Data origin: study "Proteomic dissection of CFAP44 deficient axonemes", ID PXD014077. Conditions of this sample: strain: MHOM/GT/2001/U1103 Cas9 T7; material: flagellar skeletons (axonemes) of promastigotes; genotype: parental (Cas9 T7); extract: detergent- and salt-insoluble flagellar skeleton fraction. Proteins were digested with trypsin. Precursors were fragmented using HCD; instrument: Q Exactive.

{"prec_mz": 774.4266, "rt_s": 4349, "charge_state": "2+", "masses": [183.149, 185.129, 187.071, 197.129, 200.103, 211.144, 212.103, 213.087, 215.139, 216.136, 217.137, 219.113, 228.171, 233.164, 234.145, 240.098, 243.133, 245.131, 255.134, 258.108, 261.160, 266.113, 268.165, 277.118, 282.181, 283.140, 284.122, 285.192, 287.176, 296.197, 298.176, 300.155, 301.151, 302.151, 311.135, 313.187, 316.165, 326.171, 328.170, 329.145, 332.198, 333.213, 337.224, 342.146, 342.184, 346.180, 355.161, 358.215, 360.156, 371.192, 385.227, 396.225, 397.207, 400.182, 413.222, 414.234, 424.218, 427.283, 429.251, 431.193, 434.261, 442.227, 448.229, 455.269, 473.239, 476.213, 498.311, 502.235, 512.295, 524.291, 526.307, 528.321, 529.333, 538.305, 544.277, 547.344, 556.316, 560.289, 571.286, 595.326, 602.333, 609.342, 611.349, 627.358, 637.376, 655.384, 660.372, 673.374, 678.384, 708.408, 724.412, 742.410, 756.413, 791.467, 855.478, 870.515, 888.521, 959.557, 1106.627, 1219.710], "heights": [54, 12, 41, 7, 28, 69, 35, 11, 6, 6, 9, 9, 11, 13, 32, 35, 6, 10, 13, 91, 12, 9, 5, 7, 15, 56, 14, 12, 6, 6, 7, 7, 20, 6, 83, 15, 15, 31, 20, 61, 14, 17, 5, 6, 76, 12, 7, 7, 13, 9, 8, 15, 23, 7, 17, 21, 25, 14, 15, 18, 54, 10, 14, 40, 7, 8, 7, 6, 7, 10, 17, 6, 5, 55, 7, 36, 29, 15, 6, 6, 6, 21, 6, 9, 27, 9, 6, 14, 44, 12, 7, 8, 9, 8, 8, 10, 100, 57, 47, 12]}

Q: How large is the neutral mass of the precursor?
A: The expression (m/z − 1.00728) × 2 evaluates to 1546.839 Da.

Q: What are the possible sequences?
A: EGAALFAPIMLTVSK
Match confidence: confident, 99%

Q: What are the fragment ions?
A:
y8	888.521
b3	258.108
b4-H2O	311.135
internal PIM	342.184
internal PI	211.144
b4	329.145
y9	959.557
y4	434.261
internal PI-CO	183.149
y10	1106.627
y6	678.384
b2	187.071
internal PIML	455.269
y5	547.344
b3-H2O	240.098
y2	234.145
internal PIMLT	556.316
internal GAA	200.103
b5-H2O	424.218
a5	414.234
a4	301.151
internal MLT-H2O	328.170
internal APIM	413.222
y3	333.213
internal FAP	316.165
internal API	282.181
internal GAAL	313.187
internal LFAP	429.251
internal ALF	332.198
internal LF-CO	233.164
y11	1219.710
internal AL	185.129
internal MLT	346.180
internal LF	261.160
b5	442.227
y8-H2O	870.515
internal IM	245.131
internal PIMLTV	655.384
internal FA	219.113
internal IM-CO	217.137
y7	791.467
internal LT-H2O	197.129
internal IML	358.215
y6-H2O	660.372
internal LT	215.139
y2-H2O	216.136
b6-H2O	571.286
y5-H2O	529.333